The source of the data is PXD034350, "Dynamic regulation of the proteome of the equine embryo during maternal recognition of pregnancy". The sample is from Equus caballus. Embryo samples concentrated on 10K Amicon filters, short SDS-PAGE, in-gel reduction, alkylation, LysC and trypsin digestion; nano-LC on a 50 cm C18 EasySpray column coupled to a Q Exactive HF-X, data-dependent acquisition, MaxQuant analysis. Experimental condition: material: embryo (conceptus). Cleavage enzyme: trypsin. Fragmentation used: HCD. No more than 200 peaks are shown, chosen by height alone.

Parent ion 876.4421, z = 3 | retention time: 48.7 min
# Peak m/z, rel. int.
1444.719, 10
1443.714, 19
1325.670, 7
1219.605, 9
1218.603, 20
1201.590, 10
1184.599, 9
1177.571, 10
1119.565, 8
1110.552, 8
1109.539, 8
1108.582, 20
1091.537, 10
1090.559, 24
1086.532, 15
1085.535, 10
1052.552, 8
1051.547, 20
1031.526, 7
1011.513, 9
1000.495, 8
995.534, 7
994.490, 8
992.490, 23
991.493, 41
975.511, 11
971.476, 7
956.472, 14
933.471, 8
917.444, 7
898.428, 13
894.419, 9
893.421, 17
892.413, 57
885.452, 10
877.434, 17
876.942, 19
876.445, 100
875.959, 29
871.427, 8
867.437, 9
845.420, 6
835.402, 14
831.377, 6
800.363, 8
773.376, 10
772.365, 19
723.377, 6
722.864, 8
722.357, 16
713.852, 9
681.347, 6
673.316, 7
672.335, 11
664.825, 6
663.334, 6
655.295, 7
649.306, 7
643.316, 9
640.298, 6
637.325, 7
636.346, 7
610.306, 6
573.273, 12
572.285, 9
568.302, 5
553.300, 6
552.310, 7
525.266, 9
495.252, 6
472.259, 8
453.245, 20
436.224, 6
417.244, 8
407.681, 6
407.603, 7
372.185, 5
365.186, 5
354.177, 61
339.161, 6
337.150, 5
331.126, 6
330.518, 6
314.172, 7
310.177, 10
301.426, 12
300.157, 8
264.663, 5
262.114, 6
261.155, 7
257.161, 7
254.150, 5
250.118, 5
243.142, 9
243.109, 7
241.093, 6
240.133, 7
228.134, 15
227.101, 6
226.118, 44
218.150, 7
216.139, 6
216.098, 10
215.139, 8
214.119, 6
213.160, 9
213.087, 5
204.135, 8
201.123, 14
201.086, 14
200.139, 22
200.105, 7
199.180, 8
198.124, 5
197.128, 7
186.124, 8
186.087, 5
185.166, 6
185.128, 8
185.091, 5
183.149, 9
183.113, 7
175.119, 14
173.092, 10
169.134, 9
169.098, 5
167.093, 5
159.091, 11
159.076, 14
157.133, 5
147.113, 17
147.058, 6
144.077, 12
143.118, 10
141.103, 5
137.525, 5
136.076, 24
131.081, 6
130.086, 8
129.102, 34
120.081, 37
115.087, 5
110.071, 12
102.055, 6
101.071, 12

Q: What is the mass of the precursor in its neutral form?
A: Neutral mass: 2626.304 Da; formula: (m/z − 1.00728) × 3.

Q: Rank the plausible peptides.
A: {"EALAQC[Carbamidomethyl]VLAEVPQQVVGYFNTYK": 0.99}

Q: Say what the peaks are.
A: imm(Q) = 101.071; a1 = 102.055; imm(F) = 120.081; y1-H2O = 129.102; y1-NH3 = 130.086; imm(Y) = 136.076; y1 = 147.113; a2 = 173.092; b2 = 201.086; internal AEV = 300.157; y2 = 310.177; b3 = 314.172; internal PQQ = 354.177; internal VPQQ = 453.245; b5-H2O = 495.252; y4 = 525.266; internal PQQVV = 552.310; b6-H2O = 655.295; y11-H2O(2+) = 664.825; y5 = 672.335; y12-NH3(2+) = 713.852; y12(2+) = 722.357; y12(2+)+i = 722.864; b7 = 772.365; y6 = 835.402; b8-H2O = 867.437; precursor(3+) = 876.445; b8 = 885.452; y7 = 892.413; y7+i = 893.421; y7+2i = 894.419; b9 = 956.472; y8 = 991.493; y8+i = 992.490; b10 = 1085.535; y9 = 1090.559; b11 = 1184.599; y10-NH3 = 1201.590; y10 = 1218.603; y10+i = 1219.605; y12 = 1443.714; y12+i = 1444.719

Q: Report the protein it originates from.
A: Copine-3 (CPNE3, A0A3Q2LMR5), residues 501 to 523.